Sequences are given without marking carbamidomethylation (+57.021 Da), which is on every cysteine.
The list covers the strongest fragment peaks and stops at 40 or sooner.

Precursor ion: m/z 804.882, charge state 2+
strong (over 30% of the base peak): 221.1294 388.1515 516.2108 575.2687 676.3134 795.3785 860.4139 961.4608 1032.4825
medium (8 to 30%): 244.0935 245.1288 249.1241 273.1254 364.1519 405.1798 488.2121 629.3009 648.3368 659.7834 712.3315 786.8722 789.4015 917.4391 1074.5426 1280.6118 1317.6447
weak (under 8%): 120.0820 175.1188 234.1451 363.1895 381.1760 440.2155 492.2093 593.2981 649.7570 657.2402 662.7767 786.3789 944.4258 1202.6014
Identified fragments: 175.1188 y1 +R, 648.3368 y5, 860.4139 y7 +PD, 961.4608 y8 +T, 1074.5426 y9 +L, 1202.6014 y10 +Q, 1317.6447 y11 +D, 944.4258 y8-NH3, 593.2981 y10-NH3^2, 120.0820 imm(F)
Potential peptides:
#1 [+43.0058]-TFDQLTPDESKER - firm, 99%
Mods: carbamylation on the N-terminus; Chemical formula: C67H105N19O27; Share of listed intensity explained: 31%

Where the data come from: Taxonomy: Homo sapiens. Protein digestion was performed with trypsin. Fragmentation type: HCD.